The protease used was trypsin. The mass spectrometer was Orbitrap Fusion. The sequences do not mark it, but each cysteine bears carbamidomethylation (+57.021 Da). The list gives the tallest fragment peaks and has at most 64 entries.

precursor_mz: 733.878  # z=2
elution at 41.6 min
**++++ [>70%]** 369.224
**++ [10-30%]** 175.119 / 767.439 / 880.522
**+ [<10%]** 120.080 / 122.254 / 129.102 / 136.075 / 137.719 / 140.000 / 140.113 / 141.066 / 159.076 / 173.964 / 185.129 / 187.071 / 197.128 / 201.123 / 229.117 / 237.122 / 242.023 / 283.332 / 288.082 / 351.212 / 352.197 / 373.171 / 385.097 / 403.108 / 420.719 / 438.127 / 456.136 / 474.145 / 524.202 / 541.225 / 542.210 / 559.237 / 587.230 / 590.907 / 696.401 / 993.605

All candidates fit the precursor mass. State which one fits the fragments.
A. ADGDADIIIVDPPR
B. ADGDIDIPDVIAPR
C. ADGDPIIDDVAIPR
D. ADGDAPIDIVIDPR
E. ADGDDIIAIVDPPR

E, that is, ADGDDIIAIVDPPR.

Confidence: 0.99
Marked peaks:
159.076 a2
175.119 y1
185.129 int IA
187.071 b2
201.123 int DI-CO
229.117 int DI
288.082 int DGD
351.212 y3-H2O
352.197 y3-NH3
369.224 y3
403.108 int DGDD
456.136 b5-H2O
474.145 b5
559.237 a6
587.230 b6
696.401 y6
767.439 y7
880.522 y8
993.605 y9